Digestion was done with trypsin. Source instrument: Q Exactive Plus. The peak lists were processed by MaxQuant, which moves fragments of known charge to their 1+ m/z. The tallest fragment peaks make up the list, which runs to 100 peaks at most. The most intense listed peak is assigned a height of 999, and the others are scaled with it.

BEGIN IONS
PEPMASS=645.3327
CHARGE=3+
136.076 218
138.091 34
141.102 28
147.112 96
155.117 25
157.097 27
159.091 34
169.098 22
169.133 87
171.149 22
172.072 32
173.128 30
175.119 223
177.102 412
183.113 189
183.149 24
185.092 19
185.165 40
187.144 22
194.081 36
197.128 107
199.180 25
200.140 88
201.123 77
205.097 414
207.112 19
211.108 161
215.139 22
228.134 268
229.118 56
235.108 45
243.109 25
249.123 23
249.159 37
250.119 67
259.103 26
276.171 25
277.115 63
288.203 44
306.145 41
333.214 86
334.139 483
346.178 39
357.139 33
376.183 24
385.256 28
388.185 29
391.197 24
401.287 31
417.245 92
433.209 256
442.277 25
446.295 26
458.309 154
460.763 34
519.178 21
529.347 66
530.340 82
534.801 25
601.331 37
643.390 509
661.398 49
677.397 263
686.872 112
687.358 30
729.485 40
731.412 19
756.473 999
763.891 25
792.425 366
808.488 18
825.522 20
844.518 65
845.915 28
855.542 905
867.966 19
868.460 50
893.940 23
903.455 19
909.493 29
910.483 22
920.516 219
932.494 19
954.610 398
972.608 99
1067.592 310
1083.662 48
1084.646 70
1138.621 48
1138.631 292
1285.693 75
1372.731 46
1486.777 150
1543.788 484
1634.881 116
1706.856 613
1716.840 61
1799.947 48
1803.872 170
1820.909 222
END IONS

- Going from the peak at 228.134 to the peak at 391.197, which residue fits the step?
  A gap of 163.063 fits tyrosine (Y), residue mass 163.063.

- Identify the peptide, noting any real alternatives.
  LNYGNSFAFKDFILER
Confidence: 98%

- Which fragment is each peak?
  1706.856  y14
1543.788  y13
792.425  y6
1067.592  y8
228.134  b2
677.397  y5
175.119  y1
1820.909  y15
920.516  y7
136.076  immonium Y
1803.872  y15-NH3
211.108  b2-NH3
1486.777  y12
686.872  y11++
417.245  y3
200.140  a2
1285.693  y10
1138.621  y9
1372.731  y11
306.145  int(SFA)
460.763  y7++
259.103  int(GNS)
763.891  y13-NH3++
391.197  b3